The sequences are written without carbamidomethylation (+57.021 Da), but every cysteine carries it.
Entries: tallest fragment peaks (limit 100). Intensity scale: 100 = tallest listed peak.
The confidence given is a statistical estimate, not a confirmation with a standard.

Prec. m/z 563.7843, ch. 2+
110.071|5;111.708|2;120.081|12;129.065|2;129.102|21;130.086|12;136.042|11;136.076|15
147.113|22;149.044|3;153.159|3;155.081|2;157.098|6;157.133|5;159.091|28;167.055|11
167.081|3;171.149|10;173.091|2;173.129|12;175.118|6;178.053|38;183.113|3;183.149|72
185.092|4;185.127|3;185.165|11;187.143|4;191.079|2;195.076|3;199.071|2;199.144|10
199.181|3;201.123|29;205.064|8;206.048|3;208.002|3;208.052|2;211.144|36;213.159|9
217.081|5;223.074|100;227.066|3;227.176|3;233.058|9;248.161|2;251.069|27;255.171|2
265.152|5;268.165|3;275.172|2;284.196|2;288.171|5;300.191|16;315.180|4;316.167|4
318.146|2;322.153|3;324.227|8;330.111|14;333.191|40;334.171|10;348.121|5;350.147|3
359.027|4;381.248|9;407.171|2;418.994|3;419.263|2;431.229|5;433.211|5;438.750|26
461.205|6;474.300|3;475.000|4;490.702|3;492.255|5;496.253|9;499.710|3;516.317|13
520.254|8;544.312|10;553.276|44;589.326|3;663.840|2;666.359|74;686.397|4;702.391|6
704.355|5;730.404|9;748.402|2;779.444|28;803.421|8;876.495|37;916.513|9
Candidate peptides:
  M(diox)SPILGYWK (85%)
Modified residues: dioxidation on M1
Monoisotopic mass: 1125.5529 Da
Mass error: +1.0 ppm
Explained intensity: 67%
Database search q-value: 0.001
Ion assignments: 147.113 y1; 333.191 y2; 496.253 y3; 553.276 y4; 666.359 y5; 779.444 y6; 876.495 y7; 438.750 y7++; 251.069 b2; 348.121 b3; 461.205 b4; 129.102 y1-H2O; 130.086 y1-NH3; 315.180 y2-H2O; 316.167 y2-NH3; 233.058 b2-H2O; 330.111 b3-H2O; 136.042 a1; 223.074 a2; 433.211 a4; 157.098 internal SP-CO; 167.081 internal SP-H2O; 183.149 internal PI-CO; 185.092 internal SP; 199.181 internal IL-CO; 211.144 internal PI; 227.176 internal IL; 284.196 internal ILG; 322.153 internal YW-CO; 324.227 internal PIL; 350.147 internal YW; 381.248 internal PILG; 407.171 internal GYW; 520.254 internal LGYW; 544.312 internal PILGY; 136.076 imm Y; 159.091 imm W

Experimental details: Protein digestion was performed with trypsin. MS2 spectra: HCD, acquired on Q Exactive.